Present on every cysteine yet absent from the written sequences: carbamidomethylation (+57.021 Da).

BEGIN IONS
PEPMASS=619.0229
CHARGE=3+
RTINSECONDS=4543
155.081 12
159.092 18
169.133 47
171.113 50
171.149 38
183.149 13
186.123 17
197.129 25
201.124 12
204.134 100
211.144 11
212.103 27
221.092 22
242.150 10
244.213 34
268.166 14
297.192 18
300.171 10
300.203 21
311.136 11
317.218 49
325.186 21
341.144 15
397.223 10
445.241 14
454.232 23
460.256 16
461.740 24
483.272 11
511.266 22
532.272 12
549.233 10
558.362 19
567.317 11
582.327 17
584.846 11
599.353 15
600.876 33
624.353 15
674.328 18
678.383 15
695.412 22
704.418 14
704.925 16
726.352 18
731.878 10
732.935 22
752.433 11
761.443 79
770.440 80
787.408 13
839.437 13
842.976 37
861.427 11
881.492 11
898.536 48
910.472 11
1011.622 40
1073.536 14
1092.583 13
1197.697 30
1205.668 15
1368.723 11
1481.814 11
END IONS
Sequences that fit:
#1 GLYGGPLWLKPDQIIGK (confidence 0.99)
PTMs: none | Elemental formula: C89H139N21O22 | Theoretical neutral mass: 1854.0404 Da | Error: +3.5 ppm | Intensity explained: 60% | Backbone bonds with an ion: 11 of 16 | Protein's organism: Entamoeba histolytica
Assigned peaks: {"y2": 204.13, "y7": 770.44, "y14 2+": 761.44, "b2": 171.11, "y3": 317.22, "y8": 898.54, "y9": 1011.62, "y15 2+": 842.98, "y10": 1197.70, "internal GGP": 212.10, "internal PDQI": 454.23, "y13 2+": 732.94, "y12-H2O 2+": 695.41, "internal YG": 221.09, "internal GGPL": 325.19, "y5": 558.36, "immonium W": 159.09, "y2-H2O": 186.12, "y12 2+ isotope": 704.93, "internal PDQ": 341.14, "y10 2+": 599.35, "internal GPL": 268.17, "y12 2+": 704.42, "internal PL-CO": 183.15, "internal GP": 155.08, "y7-H2O": 752.43, "internal PL": 211.14, "internal PDQII": 567.32, "internal QI": 242.15, "internal LW": 300.17, "internal PLW": 397.22}
Probably co-isolated: VVPVAGLFYAIGHSPNSK, 3+, precursor 619.34. Ions: y4 445.24, y5 532.27, y7 726.35, y8 839.44, y9 910.47, y10 1073.54

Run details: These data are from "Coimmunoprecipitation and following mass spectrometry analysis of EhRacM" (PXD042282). Material from Entamoeba histolytica HM-1:IMSS was analysed. Conditions of this sample: strain: HM-1:IMSS; material: trophozoites; genotype: HA-EhRacM overexpression; treatment: DSP crosslinking; medium: BIS medium; extract: anti-HA co-immunoprecipitation eluate. Proteolytic enzyme: trypsin. Acquisition instrument: Orbitrap Fusion Lumos.